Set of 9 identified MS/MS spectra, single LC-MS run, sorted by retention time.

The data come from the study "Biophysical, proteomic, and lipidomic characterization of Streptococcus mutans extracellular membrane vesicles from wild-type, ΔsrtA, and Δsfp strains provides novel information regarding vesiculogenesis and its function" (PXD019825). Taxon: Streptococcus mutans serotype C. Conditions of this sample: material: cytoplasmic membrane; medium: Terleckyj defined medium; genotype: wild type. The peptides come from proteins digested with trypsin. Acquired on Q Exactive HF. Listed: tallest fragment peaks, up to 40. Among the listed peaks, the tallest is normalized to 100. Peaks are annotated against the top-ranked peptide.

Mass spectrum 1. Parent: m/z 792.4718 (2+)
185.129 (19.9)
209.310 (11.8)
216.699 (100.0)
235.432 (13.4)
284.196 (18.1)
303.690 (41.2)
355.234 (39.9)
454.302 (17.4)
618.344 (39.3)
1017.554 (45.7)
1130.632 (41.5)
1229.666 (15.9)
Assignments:
  618.344 y6
  1017.554 y10
  1130.632 y11
  185.129 b2
  284.196 b3
  355.234 b4
  454.302 b5
Possible peptides:
1) AIVAVLGKDVPVSSTK - highly likely, 90%

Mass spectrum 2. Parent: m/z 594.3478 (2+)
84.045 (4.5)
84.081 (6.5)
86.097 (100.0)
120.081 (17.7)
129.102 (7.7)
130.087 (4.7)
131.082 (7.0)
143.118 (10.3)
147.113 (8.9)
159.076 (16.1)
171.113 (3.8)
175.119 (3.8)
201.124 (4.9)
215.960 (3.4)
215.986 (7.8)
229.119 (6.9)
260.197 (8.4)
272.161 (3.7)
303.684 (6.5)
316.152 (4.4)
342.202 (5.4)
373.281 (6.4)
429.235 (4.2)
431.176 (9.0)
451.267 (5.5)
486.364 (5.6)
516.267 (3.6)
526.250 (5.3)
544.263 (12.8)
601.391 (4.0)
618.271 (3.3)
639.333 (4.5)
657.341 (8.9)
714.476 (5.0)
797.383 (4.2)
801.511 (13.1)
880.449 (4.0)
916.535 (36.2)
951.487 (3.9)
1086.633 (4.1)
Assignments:
  147.113 y1
  260.197 y2
  373.281 y3
  486.364 y4
  601.391 y5
  714.476 y6
  801.511 y7
  916.535 y8
  1086.633 y10
  159.076 b2
  272.161 b3
  129.102 y1-H2O
  130.087 y1-NH3
  131.082 a2
  143.118 GI-CO internal
  171.113 GI internal
  201.124 SL internal
  229.119 ID internal
  316.152 IDS internal
  342.202 LDL internal
  429.235 IDSL internal
  431.176 DSLD internal
  84.081 imm(K-NH3)
  86.097 imm(L/I)
Possible peptides:
1) TGIDSLDLIIK - almost certain, 99%

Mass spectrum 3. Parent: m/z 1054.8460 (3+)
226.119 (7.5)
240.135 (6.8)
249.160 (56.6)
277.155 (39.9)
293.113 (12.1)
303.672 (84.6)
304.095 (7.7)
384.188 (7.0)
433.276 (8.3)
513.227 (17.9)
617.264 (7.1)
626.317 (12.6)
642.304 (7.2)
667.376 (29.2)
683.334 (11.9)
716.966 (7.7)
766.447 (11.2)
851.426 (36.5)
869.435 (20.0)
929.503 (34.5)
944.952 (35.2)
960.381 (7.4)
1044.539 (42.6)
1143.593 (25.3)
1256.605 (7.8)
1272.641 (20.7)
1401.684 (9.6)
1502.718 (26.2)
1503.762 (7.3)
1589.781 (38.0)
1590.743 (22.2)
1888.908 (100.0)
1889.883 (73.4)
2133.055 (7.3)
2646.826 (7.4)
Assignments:
  433.276 y4
  667.376 y6
  766.447 y7
  929.503 y8
  1044.539 y9
  1143.593 y10
  1272.641 y11
  1401.684 y12
  1502.718 y13
  1589.781 y14
  1888.908 y17
  944.952 y17++
  277.155 b2
  1256.605 b13-H2O
  249.160 a2
  293.113 YE internal
  384.188 PASGA internal
  513.227 PASGAE internal
Possible peptides:
1) IYEPASGAELGSVPAMSTEEVDYVYASAKK - highly likely, 90%

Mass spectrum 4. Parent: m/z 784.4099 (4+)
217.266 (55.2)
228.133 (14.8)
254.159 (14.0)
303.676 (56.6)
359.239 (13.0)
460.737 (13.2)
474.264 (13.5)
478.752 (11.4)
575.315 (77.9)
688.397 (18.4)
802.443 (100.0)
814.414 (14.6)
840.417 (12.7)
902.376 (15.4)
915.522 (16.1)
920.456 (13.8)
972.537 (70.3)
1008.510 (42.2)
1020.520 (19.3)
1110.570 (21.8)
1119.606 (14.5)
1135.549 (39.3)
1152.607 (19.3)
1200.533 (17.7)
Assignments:
  359.239 y3
  474.264 y4
  575.315 y5
  688.397 y6
  802.443 y7
  915.522 y8
  972.537 y9
  1119.606 y10
  254.159 b2
  920.456 b9
  460.737 b9++
  1135.549 b11
  1008.510 b19++
  1110.570 b21++
  814.414 b16-NH3++
  228.133 IN internal
Possible peptides:
1) RPGGPQQQASQKPNGLLEEFGINLTDIAR - highly likely, 90%

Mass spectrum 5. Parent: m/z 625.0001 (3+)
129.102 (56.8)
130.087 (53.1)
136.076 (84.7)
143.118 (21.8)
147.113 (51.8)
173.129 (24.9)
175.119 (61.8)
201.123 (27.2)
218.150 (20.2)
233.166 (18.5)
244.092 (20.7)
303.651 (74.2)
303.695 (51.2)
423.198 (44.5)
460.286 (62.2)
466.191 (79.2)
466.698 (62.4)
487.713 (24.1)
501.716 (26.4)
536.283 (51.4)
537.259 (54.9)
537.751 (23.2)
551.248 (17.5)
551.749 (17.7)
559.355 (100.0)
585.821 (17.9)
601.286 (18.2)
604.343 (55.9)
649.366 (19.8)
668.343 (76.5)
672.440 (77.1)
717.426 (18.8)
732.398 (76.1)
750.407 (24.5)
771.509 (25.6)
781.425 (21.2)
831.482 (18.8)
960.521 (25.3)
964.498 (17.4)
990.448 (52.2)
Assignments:
  147.113 y1
  668.343 y5
  781.425 y6
  423.198 b4
  536.283 b5
  649.366 b6
  750.407 b7
  129.102 y1-H2O
  130.087 y1-NH3
  604.343 y5-CH4SO
  717.426 y6-CH4SO
  732.398 b7-H2O
  201.123 a2
Possible peptides:
1) LDHGILTVDQINM(+15.99)FLK - almost certain, 99%

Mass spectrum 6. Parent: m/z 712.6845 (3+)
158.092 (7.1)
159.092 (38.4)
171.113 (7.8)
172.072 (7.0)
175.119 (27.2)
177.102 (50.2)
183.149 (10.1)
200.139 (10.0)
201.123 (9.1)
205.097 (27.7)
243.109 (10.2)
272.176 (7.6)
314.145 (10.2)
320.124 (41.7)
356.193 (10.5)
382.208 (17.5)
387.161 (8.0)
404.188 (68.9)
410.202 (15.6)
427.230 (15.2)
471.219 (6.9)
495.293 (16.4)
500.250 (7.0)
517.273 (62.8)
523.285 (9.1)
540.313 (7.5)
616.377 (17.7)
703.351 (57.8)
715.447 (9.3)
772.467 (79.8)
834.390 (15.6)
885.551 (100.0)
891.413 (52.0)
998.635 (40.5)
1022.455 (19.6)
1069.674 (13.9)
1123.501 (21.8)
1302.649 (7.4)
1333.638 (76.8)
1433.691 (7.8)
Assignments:
  175.119 y1
  404.188 y4
  517.273 y5
  703.351 y6
  834.390 y7
  891.413 y8
  1022.455 y9
  1123.501 y10
  1333.638 y12
  205.097 b2
  320.124 b3
  1302.649 b13
  1433.691 b14
  158.092 y1-NH3
  387.161 y4-NH3
  500.250 y5-NH3
  177.102 a2
  172.072 GN internal
  200.139 AK internal
  243.109 GNA internal
  159.092 imm(W)
Possible peptides:
1) GFDLGNAKPITMGMWIGGDR - almost certain, 99%
Likely also present: LGANAILGVSIAVAR [z=2] - b2 171.113, b4 356.193, b5 427.230, b6 540.313, y6 616.377, y7 715.447, y8 772.467, y9 885.551, y10 998.635, y11 1069.674

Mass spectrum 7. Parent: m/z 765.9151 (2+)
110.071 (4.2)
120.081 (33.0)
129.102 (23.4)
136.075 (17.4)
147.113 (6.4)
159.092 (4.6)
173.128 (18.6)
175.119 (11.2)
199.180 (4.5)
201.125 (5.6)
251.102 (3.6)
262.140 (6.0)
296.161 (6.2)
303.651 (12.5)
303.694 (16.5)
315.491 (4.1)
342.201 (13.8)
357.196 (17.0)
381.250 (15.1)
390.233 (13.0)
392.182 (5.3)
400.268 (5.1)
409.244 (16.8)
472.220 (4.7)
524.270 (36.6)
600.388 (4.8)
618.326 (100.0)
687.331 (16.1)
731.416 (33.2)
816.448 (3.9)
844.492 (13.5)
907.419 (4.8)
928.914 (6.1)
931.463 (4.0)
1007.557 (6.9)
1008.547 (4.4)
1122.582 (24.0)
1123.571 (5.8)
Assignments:
  147.113 y1
  262.140 y2
  390.233 y3
  618.326 y5
  731.416 y6
  844.492 y7
  1007.557 y8
  1122.582 y9
  296.161 b3
  409.244 b4
  524.270 b5
  687.331 b6
  129.102 y1-H2O
  1123.571 b10-H2O
  381.250 a4
  342.201 LID internal
  357.196 PMK internal
  392.182 IDY internal
  472.220 PMKD internal
  136.075 imm(Y)
Possible peptides:
1) (-17.03)-QALIDYLIPMKDK - almost certain, 99%

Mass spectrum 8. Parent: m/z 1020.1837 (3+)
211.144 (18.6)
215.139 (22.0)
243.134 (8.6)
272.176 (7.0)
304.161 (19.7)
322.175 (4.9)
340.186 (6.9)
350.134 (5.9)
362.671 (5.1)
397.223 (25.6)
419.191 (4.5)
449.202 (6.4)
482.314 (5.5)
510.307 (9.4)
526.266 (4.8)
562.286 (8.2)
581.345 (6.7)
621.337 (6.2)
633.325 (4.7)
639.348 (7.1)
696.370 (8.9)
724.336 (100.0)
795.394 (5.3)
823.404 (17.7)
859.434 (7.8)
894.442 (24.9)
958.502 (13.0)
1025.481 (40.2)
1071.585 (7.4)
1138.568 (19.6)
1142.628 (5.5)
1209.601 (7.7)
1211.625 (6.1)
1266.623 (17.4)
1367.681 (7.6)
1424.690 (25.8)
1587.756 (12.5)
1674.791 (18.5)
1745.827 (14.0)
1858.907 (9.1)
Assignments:
  304.161 y2
  419.191 y3
  724.336 y6
  362.671 y6++
  823.404 y7
  894.442 y8
  1025.481 y9
  1138.568 y10
  1209.601 y11
  1266.623 y12
  1367.681 y13
  1424.690 y14
  1587.756 y15
  1674.791 y16
  1745.827 y17
  1858.907 y18
  243.134 b2
  340.186 b3
  639.348 b5
  322.175 b3-H2O
  621.337 b5-H2O
  215.139 a2
  211.144 IP internal
  350.134 ADY internal
  397.223 PIW internal
  449.202 ADYV internal
  510.307 IPIW internal
  581.345 PIWIA internal
  696.370 PIWIAD internal
Possible peptides:
1) EIPIWIADYVLASYGTGAIMAVPAHDER - almost certain, 99%

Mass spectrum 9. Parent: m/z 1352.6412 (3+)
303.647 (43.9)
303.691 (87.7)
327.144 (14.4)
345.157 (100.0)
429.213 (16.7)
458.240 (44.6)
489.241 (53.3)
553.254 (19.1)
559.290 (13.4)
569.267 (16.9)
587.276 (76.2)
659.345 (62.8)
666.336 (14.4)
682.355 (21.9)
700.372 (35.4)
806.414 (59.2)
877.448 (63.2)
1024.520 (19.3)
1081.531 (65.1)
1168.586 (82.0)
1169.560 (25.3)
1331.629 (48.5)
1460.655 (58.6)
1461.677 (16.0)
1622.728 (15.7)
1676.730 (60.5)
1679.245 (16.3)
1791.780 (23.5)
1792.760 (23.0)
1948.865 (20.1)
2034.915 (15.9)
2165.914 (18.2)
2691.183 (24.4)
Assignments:
  489.241 y4
  659.345 y6
  806.414 y7
  877.448 y8
  1024.520 y9
  1081.531 y10
  1168.586 y11
  1331.629 y12
  1460.655 y13
  1676.730 y15
  1791.780 y16
  2034.915 y19
  2165.914 y20
  2691.183 y25
  345.157 b3
  458.240 b4
  587.276 b5
  700.372 b6
  327.144 b3-H2O
  569.267 b5-H2O
  682.355 b6-H2O
  559.290 a5
  429.213 WIE internal
Possible peptides:
1) TGWIEILGAGMVHPSVLEMSGVDSEEYSGFAFGLGQER - highly likely, 90%